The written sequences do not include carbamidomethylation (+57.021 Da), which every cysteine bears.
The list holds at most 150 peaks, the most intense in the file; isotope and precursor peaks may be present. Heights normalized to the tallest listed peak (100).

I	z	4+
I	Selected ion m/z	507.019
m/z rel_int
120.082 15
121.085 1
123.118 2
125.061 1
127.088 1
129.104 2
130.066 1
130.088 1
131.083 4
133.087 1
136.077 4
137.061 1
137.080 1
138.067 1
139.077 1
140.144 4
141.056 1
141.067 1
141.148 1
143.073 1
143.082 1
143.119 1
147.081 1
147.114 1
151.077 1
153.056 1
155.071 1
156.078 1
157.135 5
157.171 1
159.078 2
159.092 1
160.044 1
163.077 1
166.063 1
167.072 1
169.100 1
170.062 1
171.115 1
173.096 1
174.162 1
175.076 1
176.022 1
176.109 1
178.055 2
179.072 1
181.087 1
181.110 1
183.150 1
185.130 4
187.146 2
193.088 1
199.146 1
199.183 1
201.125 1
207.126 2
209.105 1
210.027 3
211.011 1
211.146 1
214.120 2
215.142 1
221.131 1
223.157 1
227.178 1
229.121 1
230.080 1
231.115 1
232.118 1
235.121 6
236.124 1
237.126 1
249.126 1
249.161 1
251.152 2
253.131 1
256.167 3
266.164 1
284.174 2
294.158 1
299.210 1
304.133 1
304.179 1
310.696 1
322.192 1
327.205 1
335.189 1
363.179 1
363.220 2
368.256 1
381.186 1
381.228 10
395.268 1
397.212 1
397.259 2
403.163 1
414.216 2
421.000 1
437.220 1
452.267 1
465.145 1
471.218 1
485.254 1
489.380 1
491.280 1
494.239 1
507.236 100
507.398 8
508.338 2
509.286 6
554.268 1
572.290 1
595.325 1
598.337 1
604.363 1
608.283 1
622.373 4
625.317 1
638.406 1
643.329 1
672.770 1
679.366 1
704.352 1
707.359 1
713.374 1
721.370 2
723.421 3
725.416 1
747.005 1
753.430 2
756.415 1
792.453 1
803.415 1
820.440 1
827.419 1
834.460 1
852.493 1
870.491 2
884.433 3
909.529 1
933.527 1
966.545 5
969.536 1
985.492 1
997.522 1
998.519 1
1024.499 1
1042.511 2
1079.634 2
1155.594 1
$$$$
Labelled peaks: 147.11: y1+ +K, 284.17: y2+ +H, 381.23: y3+ +P, 452.27: y4+ +A, 509.29: y5+ +G, 622.37: y6+ +L, 723.42: y7+ +T, 870.49: y8+ +F, 159.08: b2+ +GT, 572.29: b5+ +YIH, 643.33: b6+ +A, 756.42: b7+ +L, 985.49: b9+ +DN, 1042.51: b10+ +G, 1155.59: b11+ +L, 129.10: y1-H2O+, 130.09: y1-NH3+, 266.16: y2-H2O+, 363.22: y3-H2O+, 852.49: y8-H2O+, 966.55: y9-NH3+, 141.07: b2-H2O+, 304.13: b3-H2O+, 554.27: b5-H2O+, 625.32: b6-H2O+, 1024.50: b10-H2O+, 131.08: a2+, 143.12: internal GL-CO, 157.14: internal AL-CO, 169.10: internal AP, 171.12: internal GL, 181.11: internal HA-CO, 185.13: internal AL, 187.15: internal TL-CO, 201.13: internal LD-CO, 207.13: internal PH-CO, 209.11: internal HA, 215.14: internal TL, 221.13: internal FT-CO, 223.16: internal IH-CO, 229.12: internal LD, 230.08: internal DN, 231.12: internal FT-H2O, 235.12: internal PH, 249.13: internal FT, 251.15: internal IH, 322.19: internal IHA, 363.18: internal GAPH, 414.22: internal YIH, 437.22: internal HALD, 485.25: internal YIHA, 120.08: imm F, 136.08: imm Y, 121.09: imm F 13C, 137.08: imm Y 13C, 232.12: internal FT-H2O 13C, 236.12: internal PH 13C
Proposed peptide: GTYIHALDNGLFTLGAPHK (very high)
Elemental formula: C93H141N25O26; Backbone bonds with an ion: 14 of 18; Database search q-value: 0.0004; Source protein: Protein FRG1 (FRG1, Q14331); Residues: 67-85; Taxon: Homo sapiens; Precursor neutral mass: 2024.047 Da; Order taken from the database: G1-T2, Y3-H5, D8-N9

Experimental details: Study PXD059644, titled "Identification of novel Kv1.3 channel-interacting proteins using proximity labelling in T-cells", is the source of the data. Species sampled: Homo sapiens. Experimental condition: strain: Jurkat clone E6-1; material: cells; medium: RPMI-1640 with 10% FBS. Proteins were subjected to digestion with trypsin. Instrument | Q Exactive. The peak lists were processed by MaxQuant, which moves fragments of known charge to their 1+ m/z.